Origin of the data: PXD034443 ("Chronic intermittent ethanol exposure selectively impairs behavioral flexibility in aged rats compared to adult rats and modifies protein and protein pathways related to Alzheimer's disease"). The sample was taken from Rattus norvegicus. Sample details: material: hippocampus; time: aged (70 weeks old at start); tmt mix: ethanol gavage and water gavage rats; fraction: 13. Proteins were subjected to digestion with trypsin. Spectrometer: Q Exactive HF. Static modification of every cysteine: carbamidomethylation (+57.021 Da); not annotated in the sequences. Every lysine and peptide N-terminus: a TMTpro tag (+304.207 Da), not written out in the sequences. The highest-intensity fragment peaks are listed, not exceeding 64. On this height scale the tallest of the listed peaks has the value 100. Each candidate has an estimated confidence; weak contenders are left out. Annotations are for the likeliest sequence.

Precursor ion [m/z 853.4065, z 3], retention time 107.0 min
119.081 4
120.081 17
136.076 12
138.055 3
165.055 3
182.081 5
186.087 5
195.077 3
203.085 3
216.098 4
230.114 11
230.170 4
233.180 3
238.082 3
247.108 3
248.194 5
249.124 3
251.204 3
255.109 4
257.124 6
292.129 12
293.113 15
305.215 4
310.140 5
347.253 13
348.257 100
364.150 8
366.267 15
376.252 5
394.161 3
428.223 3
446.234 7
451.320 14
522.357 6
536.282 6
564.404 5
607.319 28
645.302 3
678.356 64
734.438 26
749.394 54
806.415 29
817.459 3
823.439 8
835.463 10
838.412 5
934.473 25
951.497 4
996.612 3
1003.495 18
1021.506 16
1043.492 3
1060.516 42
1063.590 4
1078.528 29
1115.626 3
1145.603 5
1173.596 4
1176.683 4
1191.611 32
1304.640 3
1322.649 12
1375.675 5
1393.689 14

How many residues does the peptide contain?
Peptide length = 21 residues.

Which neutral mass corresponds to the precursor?
Take the m/z, subtract 1.00728, multiply what remains by 3, and you get 2557.198 Da.

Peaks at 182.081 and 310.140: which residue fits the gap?
They sit 128.059 apart, and that matches glutamine (Q) (residue mass 128.059).

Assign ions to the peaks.
120.081	imm. F
136.076	imm. Y
182.081	y1
186.087	int GQ
203.085	int MA
216.098	int QS
230.114	int TQ
249.124	int FT
257.124	int AGQ
292.129	y2-H2O
293.113	y2-NH3
305.215	intact tag
310.140	y2
348.257	a1
364.150	int YEA
376.252	b1
394.161	y3-NH3
536.282	b2
607.319	b3
678.356	b4
749.394	b5
806.415	b6
934.473	b7
1003.495	b8-H2O
1021.506	b8
1060.516	b9-H2O
1078.528	b9
1173.596	b10-H2O
1191.611	b10
1304.640	b11-H2O
1322.649	b11
1375.675	b12-H2O
1393.689	b12

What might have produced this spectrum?
ACAAAGQSGLMALYEAMFTQY 0.99

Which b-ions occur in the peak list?
b1, b2, b3, b4, b5, b6, b7, b8, b9, b10, b11 and b12.

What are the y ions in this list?
y1 and y2.